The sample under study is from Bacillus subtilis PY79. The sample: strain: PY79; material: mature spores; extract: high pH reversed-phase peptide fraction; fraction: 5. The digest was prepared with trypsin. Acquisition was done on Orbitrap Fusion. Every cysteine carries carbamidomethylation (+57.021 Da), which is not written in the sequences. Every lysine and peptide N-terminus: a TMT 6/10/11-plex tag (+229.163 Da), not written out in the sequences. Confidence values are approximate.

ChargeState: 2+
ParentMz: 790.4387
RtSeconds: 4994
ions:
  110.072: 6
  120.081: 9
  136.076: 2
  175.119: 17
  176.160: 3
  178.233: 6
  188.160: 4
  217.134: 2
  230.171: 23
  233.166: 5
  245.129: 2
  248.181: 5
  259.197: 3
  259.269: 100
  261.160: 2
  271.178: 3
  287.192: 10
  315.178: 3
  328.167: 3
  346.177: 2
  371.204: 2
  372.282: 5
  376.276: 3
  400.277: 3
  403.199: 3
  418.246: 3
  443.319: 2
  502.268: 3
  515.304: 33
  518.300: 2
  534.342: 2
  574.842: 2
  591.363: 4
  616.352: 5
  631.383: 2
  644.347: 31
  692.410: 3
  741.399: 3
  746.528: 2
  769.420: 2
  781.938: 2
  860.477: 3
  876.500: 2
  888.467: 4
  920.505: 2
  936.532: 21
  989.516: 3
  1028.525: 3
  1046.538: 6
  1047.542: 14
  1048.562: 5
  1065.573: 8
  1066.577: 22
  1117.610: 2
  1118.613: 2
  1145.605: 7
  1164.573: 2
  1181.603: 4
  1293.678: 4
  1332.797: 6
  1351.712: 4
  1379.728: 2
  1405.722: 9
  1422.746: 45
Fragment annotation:
175.12: y1
534.34: y4
591.36: y5
692.41: y6
936.53: y8
1065.57: y9
1293.68: y11
287.19: b1
400.28: b2
515.30: b3
644.35: b4
741.40: b5
888.47: b6
989.52: b7
1046.54: b8
1145.61: b9
271.18: y2-NH3
418.25: y3-NH3
1028.53: b8-H2O
259.20: a1
372.28: a2
616.35: a4
860.48: a6
1117.61: a9
217.13: internal-PF-CO
233.17: internal-FI-CO
245.13: internal-PF
261.16: internal-FI
328.17: internal-PFT-H2O
346.18: internal-PFT
403.20: internal-PFTG
502.27: internal-PFTGV
120.08: imm F
230.17: tag ion
1118.61: a9 isotope
Rank 1: GLDEPFTGVFIR, probability 0.99
Modifications: only the fixed ones
Formula: C71[13C]4H115N16[15N]O20
Calculated monoisotopic mass: 1578.8609 Da
Species: Bacillus subtilis
Order taken from the database: F10-I11